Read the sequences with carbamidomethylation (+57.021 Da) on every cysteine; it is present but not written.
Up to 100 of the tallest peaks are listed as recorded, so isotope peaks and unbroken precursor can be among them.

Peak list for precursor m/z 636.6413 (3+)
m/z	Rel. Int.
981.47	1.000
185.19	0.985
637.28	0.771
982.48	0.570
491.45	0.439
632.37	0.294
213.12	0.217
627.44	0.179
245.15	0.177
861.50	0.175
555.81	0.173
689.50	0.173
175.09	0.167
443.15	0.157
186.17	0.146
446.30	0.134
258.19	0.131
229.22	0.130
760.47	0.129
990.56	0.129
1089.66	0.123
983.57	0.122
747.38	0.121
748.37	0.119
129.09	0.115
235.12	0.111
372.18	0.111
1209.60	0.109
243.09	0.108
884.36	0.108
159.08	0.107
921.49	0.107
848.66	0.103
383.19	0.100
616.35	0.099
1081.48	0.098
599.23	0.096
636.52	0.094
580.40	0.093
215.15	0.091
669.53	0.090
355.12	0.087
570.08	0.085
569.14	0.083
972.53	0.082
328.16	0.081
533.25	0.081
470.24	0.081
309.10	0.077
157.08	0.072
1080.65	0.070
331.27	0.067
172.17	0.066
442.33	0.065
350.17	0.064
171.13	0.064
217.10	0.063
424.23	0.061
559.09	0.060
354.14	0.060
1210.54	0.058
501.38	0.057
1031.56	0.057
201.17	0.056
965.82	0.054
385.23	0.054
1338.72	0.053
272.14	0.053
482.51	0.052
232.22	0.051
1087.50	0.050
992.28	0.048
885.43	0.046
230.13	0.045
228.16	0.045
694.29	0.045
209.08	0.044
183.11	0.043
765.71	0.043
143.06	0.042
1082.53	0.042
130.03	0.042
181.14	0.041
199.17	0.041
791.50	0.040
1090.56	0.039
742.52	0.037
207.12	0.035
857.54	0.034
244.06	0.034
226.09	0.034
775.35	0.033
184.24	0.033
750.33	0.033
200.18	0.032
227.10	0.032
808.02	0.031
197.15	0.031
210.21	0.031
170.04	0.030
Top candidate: LVDENGAEVPHDGETIGR (99%)
Molecular formula: C79H126N24O31
Calculated monoisotopic mass: 1906.9021 Da
Precursor error: -0.0 ppm
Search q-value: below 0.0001
Taxon: Mycolicibacterium smegmatis
Residues the ladder does not order: D3-N5, G6-A7, G13-E14, T15-I16
Interpreted peaks: 157.08 = y(1)-H2O | 175.09 = y(1) | 185.19 = a(2) | 213.12 = b(2) | 215.15 = y(2)-NH3 | 232.22 = y(2) | 446.30 = y(4) | 491.45 = y(9)++ | 599.23 = y(17)+++ | 632.37 = y(6) | 669.53 = y(13)++ | 747.38 = y(7) | 848.66 = y(16)++ | 884.36 = y(8) | 885.43 = y(8) M+1 | 981.47 = y(9) | 982.48 = y(9) M+1 | 1080.65 = y(10) | 1209.60 = y(11) | 1210.54 = y(11) M+1

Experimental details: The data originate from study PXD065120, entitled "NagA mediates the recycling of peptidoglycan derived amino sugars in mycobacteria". organism=Mycolicibacterium smegmatis. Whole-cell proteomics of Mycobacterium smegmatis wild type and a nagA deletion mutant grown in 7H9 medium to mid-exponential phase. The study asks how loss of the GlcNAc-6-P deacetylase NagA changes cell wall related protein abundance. Digested with trypsin. The mass spectrometer was Orbitrap Fusion. Fragment m/z values are accurate only to about 0.5.